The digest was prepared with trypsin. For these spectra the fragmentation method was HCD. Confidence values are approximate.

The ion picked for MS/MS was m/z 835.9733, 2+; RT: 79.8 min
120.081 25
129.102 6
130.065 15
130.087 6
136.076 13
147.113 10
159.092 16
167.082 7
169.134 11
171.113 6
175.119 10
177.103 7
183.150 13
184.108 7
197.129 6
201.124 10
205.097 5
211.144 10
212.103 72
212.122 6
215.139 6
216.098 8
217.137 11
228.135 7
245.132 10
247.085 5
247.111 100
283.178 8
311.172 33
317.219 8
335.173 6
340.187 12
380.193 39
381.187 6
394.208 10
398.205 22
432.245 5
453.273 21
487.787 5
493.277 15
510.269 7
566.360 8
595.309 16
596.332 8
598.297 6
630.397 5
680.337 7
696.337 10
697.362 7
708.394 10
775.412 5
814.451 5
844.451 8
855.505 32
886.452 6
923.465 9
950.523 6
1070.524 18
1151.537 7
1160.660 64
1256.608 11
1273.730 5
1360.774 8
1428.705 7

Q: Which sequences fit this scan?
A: PNVSIPIEIIYDGLK (99%)

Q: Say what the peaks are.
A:
  129.102 y1-H2O
  130.087 y1-NH3
  136.076 immonium Y
  147.113 y1
  184.108 a2
  212.103 b2
  283.178 a3
  311.172 b3
  317.219 y3
  340.187 internal PIE
  380.193 b4-H2O
  398.205 b4
  432.245 y4
  453.273 internal IPIE
  493.277 b5-H2O
  566.360 internal PIEII
  595.309 y5
  708.394 y6
  950.523 y8
  1160.660 y10
  1360.774 y12

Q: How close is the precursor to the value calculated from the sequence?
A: The deviation from the calculated m/z of 835.9718 is +1.8 ppm.